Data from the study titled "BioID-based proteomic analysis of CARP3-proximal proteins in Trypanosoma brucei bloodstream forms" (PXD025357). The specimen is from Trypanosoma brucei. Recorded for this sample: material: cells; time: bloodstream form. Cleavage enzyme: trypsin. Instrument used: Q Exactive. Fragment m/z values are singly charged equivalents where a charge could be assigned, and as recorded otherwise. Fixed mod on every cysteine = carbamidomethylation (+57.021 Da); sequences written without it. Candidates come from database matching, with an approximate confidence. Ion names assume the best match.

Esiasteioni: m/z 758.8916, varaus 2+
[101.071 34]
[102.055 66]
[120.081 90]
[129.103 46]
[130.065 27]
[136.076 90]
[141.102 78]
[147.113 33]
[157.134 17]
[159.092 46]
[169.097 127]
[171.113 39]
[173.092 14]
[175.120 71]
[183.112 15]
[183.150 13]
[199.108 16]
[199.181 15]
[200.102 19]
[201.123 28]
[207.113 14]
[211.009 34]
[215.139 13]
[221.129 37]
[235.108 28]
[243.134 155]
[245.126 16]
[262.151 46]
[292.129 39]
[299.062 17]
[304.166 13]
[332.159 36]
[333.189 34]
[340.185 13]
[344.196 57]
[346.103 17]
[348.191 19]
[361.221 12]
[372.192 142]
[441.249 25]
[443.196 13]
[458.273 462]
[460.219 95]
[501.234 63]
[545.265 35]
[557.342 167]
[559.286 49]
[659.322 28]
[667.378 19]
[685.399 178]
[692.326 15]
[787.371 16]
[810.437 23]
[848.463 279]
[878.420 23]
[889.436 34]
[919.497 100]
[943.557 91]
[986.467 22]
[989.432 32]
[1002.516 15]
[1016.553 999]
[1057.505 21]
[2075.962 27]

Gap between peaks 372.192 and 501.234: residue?
Gap: 129.042 | Match: glutamate (E) | Residue mass: 129.043

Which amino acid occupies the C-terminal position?
Arginine, symbol R.

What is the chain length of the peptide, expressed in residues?
It has 13 residues.

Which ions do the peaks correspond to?
y9 at 1016.553; y4 at 458.273; y7 at 848.463; y6 at 685.399; y5 at 557.342; int LE at 243.134; b3 at 372.192; int PA at 169.097; y8 at 919.497; int PAYQ at 460.219; immonium Y at 136.076; immonium F at 120.081; int PA-CO at 141.102; y1 at 175.120; immonium E at 102.055; b4 at 501.234; a3 at 344.196; int PAYQV at 559.286; y2 at 262.151; int YQ at 292.129; int PAY at 332.159; immonium Q at 101.071; int AY at 235.108; y4-NH3 at 441.249; y2-NH3 at 245.126; int AY-CO at 207.113; int LE-CO at 215.139; int LEP at 340.185; y3 at 361.221

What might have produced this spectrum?
  [Gln->pyro-Glu]-QFLEPAYQVPVSR: 0.99

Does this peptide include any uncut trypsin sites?
None.